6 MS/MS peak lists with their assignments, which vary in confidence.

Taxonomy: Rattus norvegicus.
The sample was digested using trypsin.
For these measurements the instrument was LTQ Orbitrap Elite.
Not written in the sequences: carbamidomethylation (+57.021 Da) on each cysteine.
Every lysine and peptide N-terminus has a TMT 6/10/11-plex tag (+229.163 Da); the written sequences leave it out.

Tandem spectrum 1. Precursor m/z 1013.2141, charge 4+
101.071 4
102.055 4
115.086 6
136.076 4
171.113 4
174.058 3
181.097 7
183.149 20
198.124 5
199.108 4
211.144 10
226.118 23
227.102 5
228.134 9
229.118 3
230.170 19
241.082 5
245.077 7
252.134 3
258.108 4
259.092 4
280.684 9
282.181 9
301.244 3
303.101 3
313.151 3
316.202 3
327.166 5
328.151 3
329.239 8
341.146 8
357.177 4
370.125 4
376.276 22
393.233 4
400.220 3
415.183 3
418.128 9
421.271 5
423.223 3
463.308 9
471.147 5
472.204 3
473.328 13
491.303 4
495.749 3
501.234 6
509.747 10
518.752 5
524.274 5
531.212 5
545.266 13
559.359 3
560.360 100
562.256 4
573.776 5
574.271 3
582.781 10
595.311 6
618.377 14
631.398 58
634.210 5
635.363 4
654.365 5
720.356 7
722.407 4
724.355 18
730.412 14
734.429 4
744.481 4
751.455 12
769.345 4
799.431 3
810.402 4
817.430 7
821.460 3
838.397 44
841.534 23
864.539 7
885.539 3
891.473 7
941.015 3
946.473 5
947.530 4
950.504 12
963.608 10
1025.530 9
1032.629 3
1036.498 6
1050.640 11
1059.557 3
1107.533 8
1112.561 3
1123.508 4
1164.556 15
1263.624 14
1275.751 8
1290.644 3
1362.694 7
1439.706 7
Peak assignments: y1 at 376.276, y2 at 463.308, y3 at 560.360, y3^2 at 280.684, y4 at 631.398, y4^2 at 316.202, y5 at 744.481, y6 at 841.534, y6^2 at 421.271, b1 at 393.233, b2 at 524.274, b3 at 595.311, b4 at 724.355, b5 at 838.397, b7 at 1036.498, b8 at 1107.533, b9 at 1164.556, b10 at 1263.624, b11 at 1362.694, a5 at 810.402, internal PT-CO at 171.113, internal PT-H2O at 181.097, internal PI-CO at 183.149, internal PT at 199.108, internal PI at 211.144, internal VQ at 228.134, internal EE-H2O at 241.082, internal ED at 245.077, internal QE at 258.108, internal EE at 259.092, internal PIA at 282.181, internal NPT at 313.151, internal PTAG at 327.166, internal ENP at 341.146, internal VQE at 357.177, internal EDNL at 472.204, imm. Q at 101.071, imm. E at 102.055, imm. Y at 136.076, intact tag at 230.170
Leading candidate: YMAENPTAGVVQEEEEDNLEYDS[Phospho]DGNPIAPSK
Match confidence: 0.65
Alternative assignments: YMAENPTAGVVQEEEEDNLEY[Phospho]DSDGNPIAPSK (confidence 0.35)
Positional isomers that this scan does not fully resolve.

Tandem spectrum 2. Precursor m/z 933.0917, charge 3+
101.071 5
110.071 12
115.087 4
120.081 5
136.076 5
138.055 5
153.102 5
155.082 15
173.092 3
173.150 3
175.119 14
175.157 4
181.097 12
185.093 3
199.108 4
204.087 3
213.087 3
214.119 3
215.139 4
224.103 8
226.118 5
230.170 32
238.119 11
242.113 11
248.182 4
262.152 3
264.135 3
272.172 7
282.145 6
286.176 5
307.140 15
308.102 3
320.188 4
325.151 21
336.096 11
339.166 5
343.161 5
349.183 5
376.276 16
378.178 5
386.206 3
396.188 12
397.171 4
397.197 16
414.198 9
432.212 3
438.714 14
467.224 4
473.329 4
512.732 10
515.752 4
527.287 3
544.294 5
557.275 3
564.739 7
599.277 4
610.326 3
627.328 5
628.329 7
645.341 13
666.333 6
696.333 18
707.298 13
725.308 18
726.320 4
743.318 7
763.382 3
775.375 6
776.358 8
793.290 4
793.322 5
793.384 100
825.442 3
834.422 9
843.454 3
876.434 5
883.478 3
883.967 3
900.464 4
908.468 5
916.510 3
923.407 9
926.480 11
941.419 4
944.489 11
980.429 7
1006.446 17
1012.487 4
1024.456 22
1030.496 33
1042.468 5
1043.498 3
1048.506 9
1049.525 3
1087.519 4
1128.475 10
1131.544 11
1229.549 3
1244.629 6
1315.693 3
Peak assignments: y1 at 175.119, y2 at 262.152, y3 at 349.183, y5 at 599.277, y6 at 696.333, y7 at 793.384, y7^2 at 397.197, y10 at 1128.475, y10^2 at 564.739, b1 at 397.171, b5 at 743.318, b7 at 941.419, b8 at 1042.468, y7-H2O at 775.375, y7-NH3 at 776.358, y8-H3PO4^2 at 438.714, y9-H3PO4^2 at 467.224, y10-H3PO4 at 1030.496, y10-H3PO4^2 at 515.752, y11-H3PO4 at 1131.544, y12-H3PO4 at 1244.629, b4-H3PO4 at 544.294, b5-H3PO4 at 645.341, b5-H2O at 725.308, b7-H2O at 923.407, b8-H3PO4 at 944.489, b8-H2O at 1024.456, internal PG at 155.082, internal TA at 173.092, internal TP-H2O at 181.097, internal PS at 185.093, internal TP at 199.108, internal IT at 215.139, internal PGS-H2O at 224.103, internal PGS at 242.113, internal PPS-H2O at 264.135, internal PPS at 282.145, internal TAI at 286.176, internal PGT[Phospho] at 336.096, internal TPGS at 343.161, internal PGSTA at 414.198, internal PGSTAI at 527.287, imm. Y at 136.076, intact tag at 230.170
Leading candidate: S[Phospho]GTSTPTTPGSTAITPGT[Phospho]PPSYSSR
Match confidence: 0.35
Alternative assignments: SGTS[Phospho]TPTTPGSTAITPGT[Phospho]PPSYSSR (confidence 0.25); SGTST[Phospho]PTTPGSTAITPGT[Phospho]PPSYSSR (confidence 0.20); SGT[Phospho]STPTTPGSTAITPGT[Phospho]PPSYSSR (confidence 0.15)
Positional isomers that this scan does not fully resolve.

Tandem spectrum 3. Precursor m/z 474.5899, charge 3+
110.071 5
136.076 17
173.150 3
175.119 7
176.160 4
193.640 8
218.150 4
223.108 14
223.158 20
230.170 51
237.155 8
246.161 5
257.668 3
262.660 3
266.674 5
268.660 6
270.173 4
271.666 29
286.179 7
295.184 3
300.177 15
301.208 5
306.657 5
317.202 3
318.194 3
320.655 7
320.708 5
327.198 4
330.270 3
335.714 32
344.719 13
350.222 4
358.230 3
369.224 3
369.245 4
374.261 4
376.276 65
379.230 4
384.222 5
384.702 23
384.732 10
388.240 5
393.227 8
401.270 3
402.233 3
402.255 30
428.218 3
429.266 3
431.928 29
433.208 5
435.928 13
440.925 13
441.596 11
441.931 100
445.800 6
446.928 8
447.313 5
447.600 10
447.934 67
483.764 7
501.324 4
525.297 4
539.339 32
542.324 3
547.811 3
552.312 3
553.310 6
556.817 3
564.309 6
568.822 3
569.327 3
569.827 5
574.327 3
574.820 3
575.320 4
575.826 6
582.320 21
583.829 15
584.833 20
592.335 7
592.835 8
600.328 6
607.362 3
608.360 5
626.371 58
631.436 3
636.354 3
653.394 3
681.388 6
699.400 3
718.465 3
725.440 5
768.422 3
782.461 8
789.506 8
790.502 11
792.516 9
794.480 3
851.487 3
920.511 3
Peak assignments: y1 at 376.276, y2 at 539.339, y2^2 at 270.173, y3 at 626.371, y4 at 725.440, y5 at 782.461, b1^2 at 193.640, b2^2 at 237.155, b3^2 at 320.655, y3-H2O at 608.360, y6-H3PO4 at 851.487, b3-H3PO4 at 542.324, b3-H3PO4^2 at 271.666, b4-H3PO4^2 at 300.177, b6-H3PO4^2 at 393.227, b6-H2O^2 at 433.208, precursor-H3PO4^3 at 441.931, imm. Y at 136.076, intact tag at 230.170
Leading candidate: RSS[Phospho]GVSYK
Match confidence: 0.90
Alternative assignments: RS[Phospho]SGVSYK (confidence 0.05)
Positional isomers that this scan does not fully resolve.

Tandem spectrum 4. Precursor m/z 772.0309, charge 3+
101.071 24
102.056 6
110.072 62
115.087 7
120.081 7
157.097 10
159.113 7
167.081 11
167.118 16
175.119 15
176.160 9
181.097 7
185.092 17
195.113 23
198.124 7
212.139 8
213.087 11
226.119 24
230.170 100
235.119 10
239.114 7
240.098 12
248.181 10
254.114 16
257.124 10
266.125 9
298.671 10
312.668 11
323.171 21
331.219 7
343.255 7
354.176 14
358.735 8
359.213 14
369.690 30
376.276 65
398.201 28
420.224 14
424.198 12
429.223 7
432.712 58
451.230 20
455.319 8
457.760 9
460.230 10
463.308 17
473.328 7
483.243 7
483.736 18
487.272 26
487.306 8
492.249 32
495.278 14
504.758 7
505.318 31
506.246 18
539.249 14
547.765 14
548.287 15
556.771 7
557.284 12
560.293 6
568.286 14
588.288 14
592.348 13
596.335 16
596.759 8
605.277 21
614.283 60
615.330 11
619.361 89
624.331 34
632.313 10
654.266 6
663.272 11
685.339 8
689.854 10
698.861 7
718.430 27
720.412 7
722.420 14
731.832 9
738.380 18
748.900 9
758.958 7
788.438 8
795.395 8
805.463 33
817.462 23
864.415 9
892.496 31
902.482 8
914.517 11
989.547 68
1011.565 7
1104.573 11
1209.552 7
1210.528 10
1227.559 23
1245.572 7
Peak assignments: y1 at 376.276, y2 at 505.318, y3 at 619.361, y4 at 718.430, y5 at 805.463, y6 at 892.496, y7 at 989.547, y7^2 at 495.278, y8 at 1104.573, b1 at 359.213, b2 at 487.272, b3 at 624.331, b3^2 at 312.668, b4 at 738.380, b4^2 at 369.690, b5 at 795.395, b5^2 at 398.201, b9^2 at 663.272, y2-H2O at 487.306, y5-NH3 at 788.438, b6-H3PO4 at 864.415, b6-H3PO4^2 at 432.712, b7-H3PO4^2 at 506.246, b8-H3PO4^2 at 556.771, b8-H2O^2 at 596.759, b9-H3PO4 at 1227.559, b9-H3PO4^2 at 614.283, b9-H2O^2 at 654.266, a1 at 331.219, a3 at 596.335, internal PS-CO at 157.097, internal PS-H2O at 167.081, internal PS at 185.092, internal DP at 213.087, internal QH at 266.125, imm. Q at 101.071, imm. E at 102.056, imm. H at 110.072, imm. F at 120.081, intact tag at 230.170
Leading candidate: EQHNGS[Phospho]FTDPSSVNEK
Match confidence: 0.99

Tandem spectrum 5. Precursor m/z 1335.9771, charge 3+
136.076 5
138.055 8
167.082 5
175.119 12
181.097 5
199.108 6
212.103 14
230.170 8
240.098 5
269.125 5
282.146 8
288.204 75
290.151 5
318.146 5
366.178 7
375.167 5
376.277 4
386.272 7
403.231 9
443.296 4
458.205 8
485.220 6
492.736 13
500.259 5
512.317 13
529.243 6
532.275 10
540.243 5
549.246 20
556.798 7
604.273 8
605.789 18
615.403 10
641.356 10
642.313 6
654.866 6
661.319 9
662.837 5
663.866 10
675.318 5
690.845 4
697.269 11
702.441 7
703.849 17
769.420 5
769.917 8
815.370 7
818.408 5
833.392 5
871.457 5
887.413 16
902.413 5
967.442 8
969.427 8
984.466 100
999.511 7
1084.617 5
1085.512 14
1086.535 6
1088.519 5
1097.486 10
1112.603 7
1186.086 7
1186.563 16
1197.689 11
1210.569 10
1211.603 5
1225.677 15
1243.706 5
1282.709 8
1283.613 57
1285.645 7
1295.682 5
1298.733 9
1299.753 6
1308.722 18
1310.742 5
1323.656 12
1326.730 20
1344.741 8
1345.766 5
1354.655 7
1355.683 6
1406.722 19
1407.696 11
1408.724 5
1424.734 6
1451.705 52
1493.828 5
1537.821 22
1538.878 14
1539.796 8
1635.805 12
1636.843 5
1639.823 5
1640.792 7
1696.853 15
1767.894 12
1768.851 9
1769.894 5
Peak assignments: y1 at 175.119, y2 at 288.204, y3 at 403.231, y4 at 532.275, y5 at 661.319, y7 at 887.413, y8 at 984.466, y8^2 at 492.736, y9 at 1085.512, y10 at 1186.563, y11 at 1283.613, y11^2 at 642.313, y12 at 1354.655, y13 at 1451.705, b1 at 386.272, b2 at 443.296, b6 at 969.427, b6^2 at 485.220, b7 at 1097.486, b7^2 at 549.246, b8 at 1210.569, b8^2 at 605.789, b9 at 1323.656, b12 at 1635.805, b12^2 at 818.408, y8-NH3 at 967.442, b3-H3PO4 at 512.317, b4-H3PO4 at 641.356, b6-H3PO4 at 871.457, b7-H3PO4 at 999.511, b7-H3PO4^2 at 500.259, b7-H2O^2 at 540.243, b8-H3PO4 at 1112.603, b8-H3PO4^2 at 556.798, b9-H3PO4 at 1225.677, b10-H3PO4 at 1326.730, b10-H3PO4^2 at 663.866, b10-H2O^2 at 703.849, b12-H3PO4 at 1537.821, b12-H3PO4^2 at 769.420, internal TP-H2O at 181.097, internal TP at 199.108, internal PN at 212.103, internal NPG at 269.125, internal PGY at 318.146, internal PNPG at 366.178, internal PGYG at 375.167, internal PNPGY at 529.243, internal PGYGTQ at 604.273, internal PPEEED at 697.269, imm. Y at 136.076, intact tag at 230.170, b12-H3PO4^2 isotope at 769.917
Leading candidate: RGS[Phospho]ETEQLLTPNPGYGTQAGTSPAPTTPPEEEDLR
Match confidence: 0.90
Alternative assignments: RGSET[Phospho]EQLLTPNPGYGTQAGTSPAPTTPPEEEDLR (confidence 0.05)
Positional isomers that this scan does not fully resolve.

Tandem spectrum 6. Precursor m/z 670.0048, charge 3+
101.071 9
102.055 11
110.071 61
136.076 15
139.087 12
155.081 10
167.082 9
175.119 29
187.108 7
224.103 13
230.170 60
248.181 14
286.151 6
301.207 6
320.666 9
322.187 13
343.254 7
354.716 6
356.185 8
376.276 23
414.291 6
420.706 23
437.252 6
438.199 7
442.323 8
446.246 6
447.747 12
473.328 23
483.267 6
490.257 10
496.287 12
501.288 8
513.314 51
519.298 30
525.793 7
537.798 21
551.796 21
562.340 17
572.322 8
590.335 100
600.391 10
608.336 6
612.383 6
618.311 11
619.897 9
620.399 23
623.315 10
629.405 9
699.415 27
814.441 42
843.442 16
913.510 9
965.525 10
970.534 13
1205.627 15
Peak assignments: y1 at 175.119, y4 at 513.314, y5 at 612.383, y6 at 699.415, y7 at 814.441, y8 at 913.510, y9 at 970.534, b3 at 519.298, b4 at 590.335, y2-NH3 at 286.151, y4-NH3 at 496.287, b3-H2O at 501.288, b4-H2O at 572.322, b7-H3PO4 at 843.442, a4 at 562.340, imm. Q at 101.071, intact tag at 230.170
Leading candidate: TSTAPSS[Phospho]PGVDSVPLQR
Match confidence: 0.70
Alternative assignments: TSTAPS[Phospho]SPGVDSVPLQR (confidence 0.25)
Positional isomers that this scan does not fully resolve.